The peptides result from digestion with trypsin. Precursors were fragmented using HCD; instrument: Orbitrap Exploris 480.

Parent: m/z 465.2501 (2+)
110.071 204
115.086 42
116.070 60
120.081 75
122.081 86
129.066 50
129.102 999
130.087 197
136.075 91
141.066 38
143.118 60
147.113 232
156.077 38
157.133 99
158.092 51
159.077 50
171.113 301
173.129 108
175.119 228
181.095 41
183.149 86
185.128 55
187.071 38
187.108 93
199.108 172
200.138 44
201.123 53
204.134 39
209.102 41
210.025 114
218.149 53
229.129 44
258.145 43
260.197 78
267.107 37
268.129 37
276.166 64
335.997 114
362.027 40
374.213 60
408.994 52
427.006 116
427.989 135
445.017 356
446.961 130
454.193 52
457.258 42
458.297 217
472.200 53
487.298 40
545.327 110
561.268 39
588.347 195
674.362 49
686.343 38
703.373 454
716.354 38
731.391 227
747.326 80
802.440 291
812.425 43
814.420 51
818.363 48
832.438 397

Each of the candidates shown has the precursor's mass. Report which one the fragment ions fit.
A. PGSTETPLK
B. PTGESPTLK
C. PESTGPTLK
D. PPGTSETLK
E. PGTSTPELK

Choice B, PTGESPTLK. The counts of b and y ions that match are 5 for A, 9 for B, 5 for C, 3 for D and 4 for E.

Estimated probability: 99%
Interpreted peaks: 129.102 is y1-H2O | 130.087 is y1-NH3 | 147.113 is y1 | 171.113 is a2 | 181.095 is b2-H2O | 199.108 is b2 | 260.197 is y2 | 454.193 is b5-H2O | 458.297 is y4 | 472.200 is b5 | 545.327 is y5 | 674.362 is y6 | 731.391 is y7 | 814.420 is y8-H2O | 832.438 is y8